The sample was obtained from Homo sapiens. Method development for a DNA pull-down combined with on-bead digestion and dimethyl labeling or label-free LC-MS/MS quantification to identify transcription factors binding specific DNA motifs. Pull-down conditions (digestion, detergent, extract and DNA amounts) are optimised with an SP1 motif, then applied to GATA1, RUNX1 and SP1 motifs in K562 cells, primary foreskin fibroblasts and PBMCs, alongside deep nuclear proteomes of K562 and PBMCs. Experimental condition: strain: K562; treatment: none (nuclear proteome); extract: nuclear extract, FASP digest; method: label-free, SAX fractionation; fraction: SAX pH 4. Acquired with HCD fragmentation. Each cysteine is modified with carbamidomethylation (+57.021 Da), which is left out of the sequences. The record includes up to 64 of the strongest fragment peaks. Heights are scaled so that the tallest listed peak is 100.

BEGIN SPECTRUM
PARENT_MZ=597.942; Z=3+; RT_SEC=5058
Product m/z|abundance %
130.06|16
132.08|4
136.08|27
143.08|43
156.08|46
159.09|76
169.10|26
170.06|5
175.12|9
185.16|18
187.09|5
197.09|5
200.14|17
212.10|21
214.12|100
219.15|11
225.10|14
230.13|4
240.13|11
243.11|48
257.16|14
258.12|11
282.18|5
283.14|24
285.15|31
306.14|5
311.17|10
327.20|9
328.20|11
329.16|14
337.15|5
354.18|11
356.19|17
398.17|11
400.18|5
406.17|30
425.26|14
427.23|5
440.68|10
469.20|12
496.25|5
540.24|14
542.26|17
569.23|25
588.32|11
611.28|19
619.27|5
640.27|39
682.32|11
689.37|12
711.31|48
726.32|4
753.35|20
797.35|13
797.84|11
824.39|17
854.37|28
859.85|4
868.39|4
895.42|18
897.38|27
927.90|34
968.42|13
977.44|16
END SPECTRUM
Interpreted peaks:
- 156.08: y1
- 243.11: y2
- 406.17: y3
- 569.23: y4
- 640.27: y5
- 711.31: y6
- 897.38: y7
- 968.42: y8
- 143.08: b2
- 214.12: b3
- 285.15: b4
- 356.19: b5
- 427.23: b6
- 542.26: b7
- 753.35: b9
- 824.39: b10
- 895.42: b11
- 225.10: y2-H2O
- 257.16: a4
- 328.20: a5
- 212.10: int(PN)
- 230.13: int(AW-CO)
- 258.12: int(AW)
- 283.14: int(PNA)
- 306.14: int(AAY)
- 354.18: int(PNAA)
- 398.17: int(AYY)
- 469.20: int(AAYY)
- 136.08: imm Y
- 159.09: imm W
Assignment: AAAAAADPNAAWAAYYSH
Certainty: confident, 99%
Alternative assignments: none found
Modified residues: none; Calculated mass: 1790.8012 Da; Source protein: Far upstream element-binding protein 2 (KHSRP, Q92945); Organism: Homo sapiens; Neutral mass: 1790.804 Da